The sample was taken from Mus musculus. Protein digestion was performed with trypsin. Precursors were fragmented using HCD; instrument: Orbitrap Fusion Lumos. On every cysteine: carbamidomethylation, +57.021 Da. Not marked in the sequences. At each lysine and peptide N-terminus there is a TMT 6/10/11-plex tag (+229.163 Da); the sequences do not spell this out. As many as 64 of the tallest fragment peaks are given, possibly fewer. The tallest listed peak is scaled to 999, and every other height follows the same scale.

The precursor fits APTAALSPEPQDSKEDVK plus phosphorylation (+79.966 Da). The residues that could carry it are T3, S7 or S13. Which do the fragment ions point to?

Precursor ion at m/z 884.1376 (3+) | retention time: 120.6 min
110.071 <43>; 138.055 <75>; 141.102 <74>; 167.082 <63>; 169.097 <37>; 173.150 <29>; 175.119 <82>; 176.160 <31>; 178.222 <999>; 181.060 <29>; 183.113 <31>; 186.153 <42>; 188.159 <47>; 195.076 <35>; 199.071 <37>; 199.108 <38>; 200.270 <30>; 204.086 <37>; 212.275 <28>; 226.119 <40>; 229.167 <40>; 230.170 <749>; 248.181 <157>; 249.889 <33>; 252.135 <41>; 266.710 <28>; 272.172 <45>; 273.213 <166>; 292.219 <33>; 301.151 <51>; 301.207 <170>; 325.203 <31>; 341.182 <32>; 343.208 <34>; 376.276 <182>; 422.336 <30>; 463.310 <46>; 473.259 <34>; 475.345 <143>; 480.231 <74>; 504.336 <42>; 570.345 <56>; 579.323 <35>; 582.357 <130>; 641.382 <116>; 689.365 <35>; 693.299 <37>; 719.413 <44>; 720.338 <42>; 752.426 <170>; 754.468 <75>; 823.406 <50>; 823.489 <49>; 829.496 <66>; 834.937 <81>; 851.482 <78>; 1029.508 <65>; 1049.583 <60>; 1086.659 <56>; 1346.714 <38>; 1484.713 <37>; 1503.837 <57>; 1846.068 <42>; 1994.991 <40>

Answer: S7 (APTAALS(ph)PEPQDSKEDVK). ion(s): b4 at 570.345, b5 at 641.382 and b6 at 754.468 | fits: S7 | does not fit: T3. The observation of y6^2 at 582.357, y9^2 at 752.426 and y9 at 1503.837 is consistent with S7 and inconsistent with S13.

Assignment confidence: 99%
Ion assignments: 230.170 (cleaved tag), 273.213 (a1), 301.207 (b1), 341.182 (internal-PTAA), 376.276 (y1), 475.345 (y2), 570.345 (b4), 582.357 (y6^2), 641.382 (b5), 689.365 (internal-DSKE), 719.413 (y4), 752.426 (y9^2), 754.468 (b6), 823.489 (b7-98), 851.482 (prec-98^3), 1049.583 (b9-98), 1503.837 (y9)